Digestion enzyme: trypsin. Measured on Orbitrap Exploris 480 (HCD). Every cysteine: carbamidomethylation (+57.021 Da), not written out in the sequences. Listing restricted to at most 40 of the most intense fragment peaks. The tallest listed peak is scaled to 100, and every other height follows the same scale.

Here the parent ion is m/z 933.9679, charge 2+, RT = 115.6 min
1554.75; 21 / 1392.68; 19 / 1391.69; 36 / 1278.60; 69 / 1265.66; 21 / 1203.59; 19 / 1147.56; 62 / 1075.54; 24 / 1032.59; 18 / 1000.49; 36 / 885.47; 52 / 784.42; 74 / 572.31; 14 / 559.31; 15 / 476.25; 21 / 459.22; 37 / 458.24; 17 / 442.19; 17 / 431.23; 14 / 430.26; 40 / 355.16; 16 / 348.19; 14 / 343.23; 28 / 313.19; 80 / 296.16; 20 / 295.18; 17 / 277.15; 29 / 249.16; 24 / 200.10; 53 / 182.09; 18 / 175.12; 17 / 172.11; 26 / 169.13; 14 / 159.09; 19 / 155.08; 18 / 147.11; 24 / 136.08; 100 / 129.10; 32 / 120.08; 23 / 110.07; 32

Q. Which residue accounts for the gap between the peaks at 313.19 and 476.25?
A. gap=163.06; residue=tyrosine (Y); residue mass=163.06

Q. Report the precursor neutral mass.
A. Mass (neutral) 1865.921 Da, computed as (m/z − 1.00728) × 2.

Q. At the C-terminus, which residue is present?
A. K (lysine).

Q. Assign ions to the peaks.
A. 147.11 y(1) +K, 343.23 y(3) +PV, 430.26 y(4) +S, 559.31 y(5) +E, 784.42 y(7) +PQ, 885.47 y(8) +T, 1000.49 y(9) +D, 1147.56 y(10) +F, 1278.60 y(11) +M, 1391.69 y(12) +L, 1554.75 y(13) +Y, 200.10 b(2) +QA, 313.19 b(3) +L, 476.25 b(4) +Y, 129.10 y(1)-18, 182.09 b(2)-18, 295.18 b(3)-18, 296.16 b(3)-17, 458.24 b(4)-18, 459.22 b(4)-17, 572.31 b(5)-17, 172.11 a(2), 249.16 internal LY-28, 277.15 internal LY, 348.19 internal ALY, 355.16 internal PQE, 442.19 internal DTPQ, 120.08 imm(F), 136.08 imm(Y)

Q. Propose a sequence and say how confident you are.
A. QALYLMFDTPQESPVK 0.99